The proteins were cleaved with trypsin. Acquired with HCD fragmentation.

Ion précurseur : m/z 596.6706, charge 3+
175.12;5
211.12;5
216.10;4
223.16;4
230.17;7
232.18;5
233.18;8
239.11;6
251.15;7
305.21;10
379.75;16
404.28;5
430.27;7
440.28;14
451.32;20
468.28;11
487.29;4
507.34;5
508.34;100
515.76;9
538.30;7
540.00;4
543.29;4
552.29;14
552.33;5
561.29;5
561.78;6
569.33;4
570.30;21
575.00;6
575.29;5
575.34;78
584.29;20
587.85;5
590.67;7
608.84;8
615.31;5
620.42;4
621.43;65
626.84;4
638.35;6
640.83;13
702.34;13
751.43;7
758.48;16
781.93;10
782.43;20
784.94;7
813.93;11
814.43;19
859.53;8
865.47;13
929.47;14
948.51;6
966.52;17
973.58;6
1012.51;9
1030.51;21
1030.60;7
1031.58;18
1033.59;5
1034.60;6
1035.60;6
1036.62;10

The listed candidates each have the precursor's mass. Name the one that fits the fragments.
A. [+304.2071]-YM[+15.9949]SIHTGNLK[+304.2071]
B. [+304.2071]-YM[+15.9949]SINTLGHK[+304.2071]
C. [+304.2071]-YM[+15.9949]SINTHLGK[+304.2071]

Choice C, [+304.2071]-YM[+15.9949]SINTHLGK[+304.2071]. Matched b and y ions per candidate: 6 for A, 12 for B and 15 for C.

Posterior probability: 99%
Peak annotations:
y2 508.34
precursor-64(3+) 575.34
y3 621.43
b7(2+) 584.29
y1 451.32
b6-64 966.52
y4 758.48
y4(2+) 379.75
a1 440.28
b5 929.47
b8(2+) 640.83
b3 702.34
b5-64 865.47
b1 468.28
intact tag 305.21
b6-18 1012.51
y5 859.53
y5(2+) 430.27
b4-64 751.43
internal HL 251.15
precursor-18(3+) 590.67
b3-64 638.35
internal TH 239.11
y6 973.58
b7-18(2+) 575.29
b2 615.31
internal TH-28 211.12
y6(2+) 487.29
internal HL-28 223.16
internal NT 216.10